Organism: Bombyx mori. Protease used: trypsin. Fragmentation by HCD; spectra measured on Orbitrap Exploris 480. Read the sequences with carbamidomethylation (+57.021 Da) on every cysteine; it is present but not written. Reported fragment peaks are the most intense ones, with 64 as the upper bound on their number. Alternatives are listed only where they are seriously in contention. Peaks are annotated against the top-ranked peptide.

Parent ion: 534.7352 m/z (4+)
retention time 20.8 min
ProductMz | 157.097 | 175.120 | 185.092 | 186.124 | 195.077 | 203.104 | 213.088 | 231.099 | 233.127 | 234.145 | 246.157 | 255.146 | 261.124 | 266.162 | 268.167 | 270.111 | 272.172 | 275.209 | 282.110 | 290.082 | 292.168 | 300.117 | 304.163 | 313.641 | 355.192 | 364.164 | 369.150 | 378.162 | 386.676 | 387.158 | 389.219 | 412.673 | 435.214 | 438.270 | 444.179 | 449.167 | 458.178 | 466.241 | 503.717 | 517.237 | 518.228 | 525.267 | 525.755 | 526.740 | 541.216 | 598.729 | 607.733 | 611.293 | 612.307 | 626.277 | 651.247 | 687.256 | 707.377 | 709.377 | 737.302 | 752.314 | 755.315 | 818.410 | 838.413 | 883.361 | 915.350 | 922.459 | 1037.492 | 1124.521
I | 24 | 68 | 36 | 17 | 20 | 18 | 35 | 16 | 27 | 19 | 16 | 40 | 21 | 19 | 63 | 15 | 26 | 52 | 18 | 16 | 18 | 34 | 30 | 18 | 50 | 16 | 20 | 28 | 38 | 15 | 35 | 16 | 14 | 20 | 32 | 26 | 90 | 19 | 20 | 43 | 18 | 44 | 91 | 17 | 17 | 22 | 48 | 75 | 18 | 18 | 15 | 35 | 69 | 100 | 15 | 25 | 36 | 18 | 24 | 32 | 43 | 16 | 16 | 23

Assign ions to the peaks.
mz,ion
275.209,y2 +KK
438.270,y3 +Y
268.167,y4++ +P
707.377,y6 +GD
922.459,y8 +SQ
1037.492,y9 +D
1124.521,y10 +S
611.293,y11++ +P
266.162,b2 +HK
466.241,b4 +AE
626.277,b5 +C
313.641,b5++
755.315,b6 +E
378.162,b6++
915.350,b7 +C
458.178,b7++
607.733,b10++ +PSD
651.247,b11++ +S
818.410,y7-NH3
737.302,b6-H2O
369.150,b6-H2O++
449.167,b7-H2O++
541.216,b9-H2O++
598.729,b10-H2O++
270.111,int(GDP)
389.219,int(PYK)

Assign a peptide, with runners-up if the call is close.
HKAECECPSDSQGDPYKK 0.99

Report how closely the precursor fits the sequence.
+3.2 ppm, based on a calculated m/z of 534.7335.

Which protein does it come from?
Dumpy (692894, A0A8R2QU45), residues 2335 to 2352.